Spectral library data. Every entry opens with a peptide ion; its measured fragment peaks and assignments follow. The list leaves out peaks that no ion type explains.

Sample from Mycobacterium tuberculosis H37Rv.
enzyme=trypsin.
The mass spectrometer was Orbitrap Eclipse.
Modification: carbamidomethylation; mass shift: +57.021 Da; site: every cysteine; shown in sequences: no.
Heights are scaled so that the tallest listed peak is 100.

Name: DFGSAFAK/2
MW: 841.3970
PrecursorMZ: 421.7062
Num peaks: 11
120.081 37 F immonium
129.102 11 y1-H2O
130.086 5 y1-NH3
147.113 7 y1
201.124 16 y2-NH3
218.150 16 y2
235.108 100 a2
365.216 13 y3
436.257 10 y4
523.285 5 y5
580.310 54 y6
Certainty: 99%

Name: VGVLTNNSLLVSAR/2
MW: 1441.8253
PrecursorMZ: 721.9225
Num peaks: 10
129.102 43 a2
157.097 39 b2
256.166 39 b3
333.190 33 y3
545.343 25 y5
745.462 33 y7
859.502 32 y8
973.546 61 y9
1074.593 100 y10
1187.680 42 y11
Certainty: 99%